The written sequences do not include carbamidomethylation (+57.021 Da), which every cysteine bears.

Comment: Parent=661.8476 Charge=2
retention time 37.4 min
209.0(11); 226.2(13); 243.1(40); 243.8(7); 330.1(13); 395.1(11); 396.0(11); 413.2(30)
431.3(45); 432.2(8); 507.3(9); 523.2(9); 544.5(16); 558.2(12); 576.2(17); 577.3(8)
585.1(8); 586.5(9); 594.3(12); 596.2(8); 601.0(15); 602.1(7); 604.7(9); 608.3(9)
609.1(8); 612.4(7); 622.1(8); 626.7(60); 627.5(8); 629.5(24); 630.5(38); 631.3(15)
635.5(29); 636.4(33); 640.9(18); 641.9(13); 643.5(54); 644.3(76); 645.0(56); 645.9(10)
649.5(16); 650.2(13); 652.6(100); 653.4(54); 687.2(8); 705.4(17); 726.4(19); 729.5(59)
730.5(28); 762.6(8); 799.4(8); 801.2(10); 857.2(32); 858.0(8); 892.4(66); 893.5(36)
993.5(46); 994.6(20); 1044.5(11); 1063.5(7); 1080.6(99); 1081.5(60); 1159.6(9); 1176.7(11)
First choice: NQSTYANLGAGVK [very strong, 99%]
Molecular formula: C56H91N17O20
Cleavages seen: 6 of 12
Assignments: 226.2 is b2-NH3, 243.1 is b2, 330.1 is b3, 413.2 is b4-H2O, 431.3 is y5, 432.2 is y5 isotope, 576.2 is b5-H2O, 594.3 is b5, 604.7 is y12++, 652.6 is precursor-H2O++, 729.5 is y8, 730.5 is y8 isotope, 892.4 is y9, 893.5 is y9 isotope, 993.5 is y10, 994.6 is y10 isotope, 1063.5 is y11-NH3, 1080.6 is y11, 1081.5 is y11 isotope, 1159.6 is b12-NH3

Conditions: Enzyme: trypsin. Fragmentation was carried out by CID, with Orbitrap Fusion as the instrument. Fragment m/z values are accurate only to about 0.5.